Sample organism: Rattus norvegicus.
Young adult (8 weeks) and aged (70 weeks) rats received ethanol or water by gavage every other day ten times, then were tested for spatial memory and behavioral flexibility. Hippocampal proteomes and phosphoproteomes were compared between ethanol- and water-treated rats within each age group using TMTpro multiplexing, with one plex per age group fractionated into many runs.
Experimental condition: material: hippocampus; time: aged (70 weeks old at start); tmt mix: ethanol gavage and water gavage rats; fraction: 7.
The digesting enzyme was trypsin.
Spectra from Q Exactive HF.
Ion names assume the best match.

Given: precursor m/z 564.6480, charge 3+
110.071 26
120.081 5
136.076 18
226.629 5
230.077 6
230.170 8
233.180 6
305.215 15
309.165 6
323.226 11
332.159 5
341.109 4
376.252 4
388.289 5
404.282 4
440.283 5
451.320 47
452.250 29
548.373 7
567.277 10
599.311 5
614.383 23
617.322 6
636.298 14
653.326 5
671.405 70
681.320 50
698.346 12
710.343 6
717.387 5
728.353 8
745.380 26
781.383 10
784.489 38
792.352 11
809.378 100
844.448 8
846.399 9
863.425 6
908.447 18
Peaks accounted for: 451.320 y1 +K[+304.2071] | 614.383 y2 +Y | 671.405 y3 +G | 784.489 y4 +L | 452.250 b1 +[+304.2071]-M[+15.9949] | 567.277 b2 +D | 681.320 b3 +N | 809.378 b4 +Q | 908.447 b5 +V | 617.322 b3-CH4SO | 745.380 b4-CH4SO | 792.352 b4-NH3 | 844.448 b5-CH4SO | 653.326 a3 | 781.383 a4 | 230.077 internal DN | 136.076 Y immonium | 305.215 intact tag
Peptide call: [+304.2071]-M[+15.9949]DNQVLGYK[+304.2071]
Match confidence: secure, 99%
Mods: a TMTpro tag on the N-terminus, oxidation on M1 and a TMTpro tag on K9; Elemental formula: C62[13C]14H124N14[15N]4O22S; Calculated monoisotopic mass: 1690.9209 Da; Observed mass: 1690.922 Da